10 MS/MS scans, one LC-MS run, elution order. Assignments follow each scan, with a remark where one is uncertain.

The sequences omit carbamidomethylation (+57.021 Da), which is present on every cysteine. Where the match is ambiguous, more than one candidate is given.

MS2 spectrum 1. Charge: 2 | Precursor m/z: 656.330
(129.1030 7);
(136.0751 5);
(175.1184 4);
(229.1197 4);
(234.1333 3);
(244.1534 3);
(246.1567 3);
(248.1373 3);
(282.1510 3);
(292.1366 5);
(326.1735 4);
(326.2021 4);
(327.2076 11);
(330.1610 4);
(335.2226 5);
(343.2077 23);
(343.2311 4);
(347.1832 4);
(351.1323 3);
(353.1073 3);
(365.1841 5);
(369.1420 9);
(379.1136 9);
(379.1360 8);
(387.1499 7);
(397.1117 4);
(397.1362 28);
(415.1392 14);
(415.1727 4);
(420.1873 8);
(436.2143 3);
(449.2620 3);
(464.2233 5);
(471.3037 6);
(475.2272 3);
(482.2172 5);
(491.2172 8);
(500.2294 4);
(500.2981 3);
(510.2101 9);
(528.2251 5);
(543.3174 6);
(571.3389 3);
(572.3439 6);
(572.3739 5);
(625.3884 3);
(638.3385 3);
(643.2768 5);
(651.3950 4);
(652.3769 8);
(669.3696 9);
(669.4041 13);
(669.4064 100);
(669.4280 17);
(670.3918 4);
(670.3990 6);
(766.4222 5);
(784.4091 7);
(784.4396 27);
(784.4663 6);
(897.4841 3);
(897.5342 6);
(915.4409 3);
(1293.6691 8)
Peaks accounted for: y1 (175.12) | y2 (246.16) | y6-H2O++ (326.20) | y3 (343.21) | a4 (387.15) | b4-H2O (397.14) | b4 (415.14) | y8++ (449.26) | y4 (471.30) | b5-H2O (510.21) | b5 (528.23) | y5 (572.34) | y6-H2O (651.40) | y6-NH3 (652.38) | y6 (669.40) | y7-H2O (766.42) | y7 (784.44)
Top hit: [Gln->pyro-Glu]-QDSTLDPTKPAR (99%)
Share of listed intensity explained: 33%
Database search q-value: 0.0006
Precursor neutral mass: 1310.645 Da

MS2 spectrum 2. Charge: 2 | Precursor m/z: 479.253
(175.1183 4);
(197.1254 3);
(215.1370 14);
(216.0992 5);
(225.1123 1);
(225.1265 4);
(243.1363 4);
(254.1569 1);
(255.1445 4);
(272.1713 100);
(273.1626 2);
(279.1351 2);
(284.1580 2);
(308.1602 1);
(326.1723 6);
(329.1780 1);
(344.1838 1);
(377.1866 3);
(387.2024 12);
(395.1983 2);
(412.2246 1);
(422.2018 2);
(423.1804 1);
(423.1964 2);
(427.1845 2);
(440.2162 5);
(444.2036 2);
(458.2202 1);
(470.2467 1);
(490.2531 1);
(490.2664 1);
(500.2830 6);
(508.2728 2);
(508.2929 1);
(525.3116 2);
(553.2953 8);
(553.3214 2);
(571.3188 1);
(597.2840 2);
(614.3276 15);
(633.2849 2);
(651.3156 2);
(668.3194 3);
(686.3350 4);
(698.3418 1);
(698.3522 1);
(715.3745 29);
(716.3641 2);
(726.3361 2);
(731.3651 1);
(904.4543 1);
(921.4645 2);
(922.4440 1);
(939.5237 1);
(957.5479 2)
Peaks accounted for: y1 (175.12) | a2 (215.14) | int. TN (216.10) | b2-H2O (225.13) | b2 (243.14) | y2-NH3 (255.14) | y2 (272.17) | b3-H2O (326.17) | b3 (344.18) | y3 (387.20) | b4-H2O (440.22) | b4 (458.22) | parent-H2O++ (470.25) | y4 (500.28) | b5-H2O (553.30) | b5 (571.32) | y5 (614.33) | b6-H2O (668.32) | b6 (686.34) | y6-NH3 (698.34) | y6 (715.37)
Top hit: ELTNIDPR (99%)
Share of listed intensity explained: 79%
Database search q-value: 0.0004
Precursor neutral mass: 956.491 Da

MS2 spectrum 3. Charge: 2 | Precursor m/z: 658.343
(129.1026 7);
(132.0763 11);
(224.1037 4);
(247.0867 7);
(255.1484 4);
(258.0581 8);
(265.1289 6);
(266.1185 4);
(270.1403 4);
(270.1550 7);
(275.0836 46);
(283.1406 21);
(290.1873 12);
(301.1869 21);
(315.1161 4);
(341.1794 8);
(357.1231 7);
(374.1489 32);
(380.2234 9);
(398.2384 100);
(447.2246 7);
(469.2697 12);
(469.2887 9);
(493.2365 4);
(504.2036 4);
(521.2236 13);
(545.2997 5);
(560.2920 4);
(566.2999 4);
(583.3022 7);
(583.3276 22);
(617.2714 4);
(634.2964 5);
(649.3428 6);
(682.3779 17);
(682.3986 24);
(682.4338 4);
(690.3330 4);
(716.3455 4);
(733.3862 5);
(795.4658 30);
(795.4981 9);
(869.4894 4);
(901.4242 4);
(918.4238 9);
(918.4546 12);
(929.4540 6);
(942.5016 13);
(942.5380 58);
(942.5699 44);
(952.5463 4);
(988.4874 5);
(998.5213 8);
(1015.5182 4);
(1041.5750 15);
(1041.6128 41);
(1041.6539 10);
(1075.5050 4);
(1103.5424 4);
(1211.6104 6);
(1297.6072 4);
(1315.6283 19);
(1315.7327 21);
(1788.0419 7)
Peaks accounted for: y1-H2O (129.10) | a2 (247.09) | b2-NH3 (258.06) | b2 (275.08) | int. NAP (283.14) | y3 (301.19) | b3-NH3 (357.12) | b3 (374.15) | y4 (398.24) | y5 (469.27) | b4 (521.22) | y6-NH3 (566.30) | y6 (583.33) | b5-NH3 (617.27) | b5 (634.30) | parent-H2O++ (649.34) | y7 (682.38) | b6-NH3 (716.35) | y8 (795.47) | b8-NH3 (901.42) | b8 (918.45) | y9 (942.54) | b9 (1015.52) | y10 (1041.61)
Top hit: NCVFLVNAPPGK (99%)
Share of listed intensity explained: 59%
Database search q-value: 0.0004
Precursor neutral mass: 1314.671 Da

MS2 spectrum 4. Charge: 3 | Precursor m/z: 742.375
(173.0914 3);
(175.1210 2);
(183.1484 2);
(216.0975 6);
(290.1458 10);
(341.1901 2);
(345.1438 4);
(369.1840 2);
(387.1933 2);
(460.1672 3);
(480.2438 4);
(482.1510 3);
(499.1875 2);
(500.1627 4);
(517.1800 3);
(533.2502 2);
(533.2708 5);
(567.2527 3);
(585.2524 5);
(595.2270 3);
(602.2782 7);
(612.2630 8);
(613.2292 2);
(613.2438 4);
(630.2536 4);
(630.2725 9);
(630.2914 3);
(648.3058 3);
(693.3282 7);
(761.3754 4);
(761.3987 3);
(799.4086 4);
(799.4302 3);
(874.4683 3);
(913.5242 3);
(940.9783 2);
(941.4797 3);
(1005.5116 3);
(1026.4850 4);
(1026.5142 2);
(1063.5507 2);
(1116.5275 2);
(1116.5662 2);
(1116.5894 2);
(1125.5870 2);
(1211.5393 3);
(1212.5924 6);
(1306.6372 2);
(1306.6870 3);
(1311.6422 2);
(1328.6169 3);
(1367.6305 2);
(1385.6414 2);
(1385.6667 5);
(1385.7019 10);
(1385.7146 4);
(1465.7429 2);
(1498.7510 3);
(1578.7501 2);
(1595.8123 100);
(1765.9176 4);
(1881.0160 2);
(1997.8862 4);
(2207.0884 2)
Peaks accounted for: y1 (175.12) | b2 (216.10) | y2 (290.15) | b3 (345.14) | b4 (460.17) | int. PIGPD (480.24) | b5-H2O (499.19) | b5-NH3 (500.16) | b5 (517.18) | y4 (533.27) | a6 (602.28) | b6-H2O (612.26) | b6-NH3 (613.24) | b6 (630.27) | y5-H2O (630.29) | y5 (648.31) | y12++ (693.33) | y6 (761.38) | y7 (874.47) | y17++ (940.98) | y17++ isotope (941.48) | y18++ (1005.51) | y9 (1116.57) | y11-NH3 (1311.64) | y12-H2O (1367.63) | y12 (1385.67) | y13 (1498.75) | y14-NH3 (1578.75) | y14 (1595.81) | y16 (1765.92)
Top hit: TNEDGIPIGPDNQLLDKDDR (90%)
Share of listed intensity explained: 68%
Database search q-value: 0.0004
Precursor neutral mass: 2224.103 Da

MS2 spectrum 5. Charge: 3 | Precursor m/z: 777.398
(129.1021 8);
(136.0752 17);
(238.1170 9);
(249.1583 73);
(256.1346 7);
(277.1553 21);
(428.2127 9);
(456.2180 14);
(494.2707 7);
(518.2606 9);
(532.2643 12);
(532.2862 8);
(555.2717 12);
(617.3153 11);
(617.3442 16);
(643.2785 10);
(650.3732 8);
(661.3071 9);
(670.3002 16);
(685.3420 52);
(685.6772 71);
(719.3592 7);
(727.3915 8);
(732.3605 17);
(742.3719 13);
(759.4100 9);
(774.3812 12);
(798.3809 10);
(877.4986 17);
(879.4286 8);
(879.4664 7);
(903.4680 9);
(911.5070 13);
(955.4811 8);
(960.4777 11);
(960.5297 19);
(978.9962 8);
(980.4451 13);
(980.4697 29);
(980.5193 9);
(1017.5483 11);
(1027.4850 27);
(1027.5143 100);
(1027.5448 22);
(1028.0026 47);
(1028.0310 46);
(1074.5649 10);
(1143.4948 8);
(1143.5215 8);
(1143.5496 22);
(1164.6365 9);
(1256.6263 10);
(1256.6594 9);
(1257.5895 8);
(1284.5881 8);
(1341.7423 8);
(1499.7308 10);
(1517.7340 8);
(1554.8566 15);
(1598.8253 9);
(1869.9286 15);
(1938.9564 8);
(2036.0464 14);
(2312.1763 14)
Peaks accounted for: y1-H2O (129.10) | imm(Y) (136.08) | a2 (249.16) | b2 (277.16) | y4 (518.26) | b5 (532.29) | y5 (617.32) | y18+++ (685.34) | y18+++ isotope (685.68) | b7 (732.36) | y7 (879.43) | b17-NH3++ (955.48) | y17++ (979.00) | y8 (980.47) | y18++ (1027.51) | b18++ (1028.00) | b10 (1074.56) | y9 (1143.52) | y10 (1256.63) | y12 (1499.73) | b14 (1598.83) | y16 (1869.93) | y17-H2O (1938.96) | y18-H2O (2036.05)
Top hit: YIPSAAEVDKLYTFDVNQEK (99%)
Share of listed intensity explained: 53%
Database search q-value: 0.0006
Precursor neutral mass: 2329.172 Da

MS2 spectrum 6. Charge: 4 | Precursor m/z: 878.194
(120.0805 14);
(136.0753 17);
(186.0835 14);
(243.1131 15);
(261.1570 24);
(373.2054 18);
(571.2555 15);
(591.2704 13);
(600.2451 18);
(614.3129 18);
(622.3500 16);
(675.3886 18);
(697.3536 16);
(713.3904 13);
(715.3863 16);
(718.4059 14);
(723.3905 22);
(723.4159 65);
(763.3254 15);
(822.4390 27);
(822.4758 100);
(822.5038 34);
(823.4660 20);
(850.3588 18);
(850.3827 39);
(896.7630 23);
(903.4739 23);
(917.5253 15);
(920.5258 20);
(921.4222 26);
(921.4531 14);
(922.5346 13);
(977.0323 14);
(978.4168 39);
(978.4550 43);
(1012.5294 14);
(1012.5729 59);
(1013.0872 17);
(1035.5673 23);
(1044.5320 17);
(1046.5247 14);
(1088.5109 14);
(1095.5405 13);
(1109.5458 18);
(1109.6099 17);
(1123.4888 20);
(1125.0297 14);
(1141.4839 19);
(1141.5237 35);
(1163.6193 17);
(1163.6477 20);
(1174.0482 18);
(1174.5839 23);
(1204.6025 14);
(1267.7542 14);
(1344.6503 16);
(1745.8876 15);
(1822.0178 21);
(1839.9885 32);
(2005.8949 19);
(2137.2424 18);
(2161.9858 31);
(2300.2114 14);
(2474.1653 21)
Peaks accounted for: imm(F) (120.08) | imm(Y) (136.08) | b3 (243.11) | y2 (261.16) | b6-NH3 (600.25) | y5 (622.35) | y6 (723.42) | y7 (822.48) | b25+++ (896.76) | y9 (1035.57) | y11 (1163.65) | b21++ (1174.05) | b25++ (1344.65)
Top hit: GQGPYNPPHSLVFEHENTWGVGANVVTTFLNK (60%)
Precursor neutral mass: 3508.747 Da

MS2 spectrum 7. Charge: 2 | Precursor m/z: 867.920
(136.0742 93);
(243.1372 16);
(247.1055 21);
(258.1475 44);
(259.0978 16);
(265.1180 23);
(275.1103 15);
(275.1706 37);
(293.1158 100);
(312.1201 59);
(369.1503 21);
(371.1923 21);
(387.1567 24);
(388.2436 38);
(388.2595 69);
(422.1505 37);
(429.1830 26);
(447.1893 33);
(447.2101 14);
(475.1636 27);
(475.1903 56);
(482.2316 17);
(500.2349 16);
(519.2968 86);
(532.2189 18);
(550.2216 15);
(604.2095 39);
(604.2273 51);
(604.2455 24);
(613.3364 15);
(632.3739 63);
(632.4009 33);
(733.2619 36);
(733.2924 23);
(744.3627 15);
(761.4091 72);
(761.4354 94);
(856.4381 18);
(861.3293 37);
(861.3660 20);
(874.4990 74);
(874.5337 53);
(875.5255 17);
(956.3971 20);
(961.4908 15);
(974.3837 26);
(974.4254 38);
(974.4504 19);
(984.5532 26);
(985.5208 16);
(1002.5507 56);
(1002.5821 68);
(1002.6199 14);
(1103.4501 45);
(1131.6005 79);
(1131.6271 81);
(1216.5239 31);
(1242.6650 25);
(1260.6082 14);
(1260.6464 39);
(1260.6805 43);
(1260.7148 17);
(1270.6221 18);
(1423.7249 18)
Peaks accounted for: imm(Y) (136.07) | y2-NH3 (258.15) | int. EY-CO (265.12) | y2 (275.17) | int. EY (293.12) | b3 (312.12) | int. EQI (371.19) | y3 (388.26) | a4 (447.19) | b4 (475.19) | int. EEQI (500.23) | y4 (519.30) | b5 (604.23) | y5 (632.37) | b6 (733.26) | y6 (761.44) | b7 (861.33) | y7 (874.50) | b8-H2O (956.40) | b8 (974.43) | y8-H2O (984.55) | y8-NH3 (985.52) | y8 (1002.55) | b9 (1103.45) | y9 (1131.60) | b10 (1216.52) | y10 (1260.65) | y11 (1423.72)
Top hit: [Gln->pyro-Glu]-QAEYEEQIELMLQK (99%)
Share of listed intensity explained: 58%
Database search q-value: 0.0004
Precursor neutral mass: 1733.825 Da

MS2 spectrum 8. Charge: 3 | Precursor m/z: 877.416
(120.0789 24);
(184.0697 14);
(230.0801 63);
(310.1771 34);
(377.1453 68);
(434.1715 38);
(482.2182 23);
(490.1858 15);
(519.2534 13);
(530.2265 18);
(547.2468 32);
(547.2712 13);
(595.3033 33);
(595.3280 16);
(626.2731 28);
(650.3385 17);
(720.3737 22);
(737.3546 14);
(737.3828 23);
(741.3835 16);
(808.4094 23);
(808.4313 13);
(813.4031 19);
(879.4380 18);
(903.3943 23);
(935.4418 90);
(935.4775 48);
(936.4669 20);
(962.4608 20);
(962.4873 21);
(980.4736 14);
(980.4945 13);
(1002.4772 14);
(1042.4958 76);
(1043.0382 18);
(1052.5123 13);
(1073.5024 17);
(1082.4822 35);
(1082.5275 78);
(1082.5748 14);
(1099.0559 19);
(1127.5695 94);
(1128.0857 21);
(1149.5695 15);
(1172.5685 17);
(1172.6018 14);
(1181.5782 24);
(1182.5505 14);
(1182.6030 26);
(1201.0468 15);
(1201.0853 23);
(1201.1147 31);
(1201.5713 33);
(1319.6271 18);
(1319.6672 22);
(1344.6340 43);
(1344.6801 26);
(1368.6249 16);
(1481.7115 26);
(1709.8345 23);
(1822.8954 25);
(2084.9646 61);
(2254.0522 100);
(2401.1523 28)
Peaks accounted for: imm(F) (120.08) | b2 (230.08) | y2 (310.18) | b3 (377.15) | b4 (434.17) | y4 (482.22) | a5 (519.25) | b5-NH3 (530.23) | b5 (547.25) | int. HYVF (547.27) | y5 (595.30) | b8-H2O (903.39) | y8 (935.44) | y16++ (962.49) | y17++ (1042.50) | y9 (1082.53) | y18++ (1099.06) | y10 (1181.58) | y20++ (1201.09) | y11 (1344.63) | y12 (1481.71) | y14 (1709.83) | y15 (1822.90) | y19 (2254.05) | y20 (2401.15)
Top hit: NDFGLCTLDIHYVFPQDIGDYK (99%)
Share of listed intensity explained: 52%
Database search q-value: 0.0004
Precursor neutral mass: 2629.226 Da

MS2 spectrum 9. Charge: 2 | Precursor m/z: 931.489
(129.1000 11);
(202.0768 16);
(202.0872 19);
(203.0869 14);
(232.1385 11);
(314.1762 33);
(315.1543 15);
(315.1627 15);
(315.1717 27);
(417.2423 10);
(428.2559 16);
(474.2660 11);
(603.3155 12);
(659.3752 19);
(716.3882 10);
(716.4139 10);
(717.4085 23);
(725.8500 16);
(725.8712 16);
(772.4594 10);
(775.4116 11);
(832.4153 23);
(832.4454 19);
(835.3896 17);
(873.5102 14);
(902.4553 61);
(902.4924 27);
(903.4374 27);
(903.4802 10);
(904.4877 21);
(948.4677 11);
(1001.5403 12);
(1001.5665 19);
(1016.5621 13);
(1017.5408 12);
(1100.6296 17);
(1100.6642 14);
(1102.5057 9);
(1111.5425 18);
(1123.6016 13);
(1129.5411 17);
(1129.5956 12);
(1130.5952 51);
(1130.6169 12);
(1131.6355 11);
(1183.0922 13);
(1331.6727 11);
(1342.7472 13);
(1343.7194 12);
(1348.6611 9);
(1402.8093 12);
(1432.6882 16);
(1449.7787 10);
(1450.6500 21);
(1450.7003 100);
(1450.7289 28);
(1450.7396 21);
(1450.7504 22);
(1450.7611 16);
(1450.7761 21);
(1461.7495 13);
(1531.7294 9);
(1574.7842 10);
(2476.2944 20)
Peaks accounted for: y3 (417.24) | y7-H2O++ (428.26) | y5 (659.38) | y6 (772.46) | y7 (873.51) | y8 (1001.57) | y9 (1100.63) | y11 (1342.75) | b13 (1574.78)
Top hit: IDYQNQVQTLLEEIR (90%)
Share of listed intensity explained: 11%
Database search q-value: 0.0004
Precursor neutral mass: 1860.963 Da

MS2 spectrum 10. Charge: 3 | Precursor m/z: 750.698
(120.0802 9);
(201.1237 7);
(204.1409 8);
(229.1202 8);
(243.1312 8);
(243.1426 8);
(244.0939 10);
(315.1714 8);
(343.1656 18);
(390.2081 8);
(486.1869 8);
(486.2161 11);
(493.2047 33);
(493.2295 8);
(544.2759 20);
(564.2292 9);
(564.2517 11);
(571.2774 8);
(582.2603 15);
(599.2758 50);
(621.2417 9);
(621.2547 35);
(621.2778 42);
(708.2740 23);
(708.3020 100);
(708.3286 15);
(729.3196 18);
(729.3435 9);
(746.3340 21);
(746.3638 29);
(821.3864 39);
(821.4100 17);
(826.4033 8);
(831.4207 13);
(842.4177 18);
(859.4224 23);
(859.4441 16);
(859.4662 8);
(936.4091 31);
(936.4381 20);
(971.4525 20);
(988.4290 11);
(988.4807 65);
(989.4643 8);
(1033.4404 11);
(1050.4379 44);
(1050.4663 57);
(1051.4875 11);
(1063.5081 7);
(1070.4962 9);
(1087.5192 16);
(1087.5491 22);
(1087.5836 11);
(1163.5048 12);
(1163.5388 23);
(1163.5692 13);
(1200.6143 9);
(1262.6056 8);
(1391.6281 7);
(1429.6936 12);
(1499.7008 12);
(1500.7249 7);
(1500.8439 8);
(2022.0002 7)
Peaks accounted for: imm(F) (120.08) | int. LS (201.12) | int. EV (229.12) | int. IE (243.13) | b2 (244.09) | y3-H2O (315.17) | b4 (486.19) | y4 (493.20) | y5 (564.25) | y11++ (582.26) | b5 (599.28) | y6 (621.25) | y7 (708.30) | b6-NH3 (729.32) | b6 (746.33) | y8 (821.39) | y15++ (826.40) | b7-NH3 (842.42) | b7 (859.42) | y9 (936.41) | b8-NH3 (971.45) | b8 (988.48) | y10-NH3 (1033.44) | y10 (1050.44) | b9-NH3 (1070.50) | b9 (1087.55) | y11 (1163.54) | b10 (1200.61) | y12 (1262.61) | y13 (1391.63) | b12 (1429.69)
Top hit: NEQNLFIEVINDLSGACEGK (99%)
Share of listed intensity explained: 59%
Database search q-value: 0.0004
Precursor neutral mass: 2249.072 Da

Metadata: The sample originates from Strongyloides stercoralis. Conditions of this sample: material: infective third-stage larvae (iL3); time: 3 days agar plate culture; extract: RapiGest SF in TEAB lysate, tryptic digest. Digest: trypsin. Instrument: TripleTOF 5600.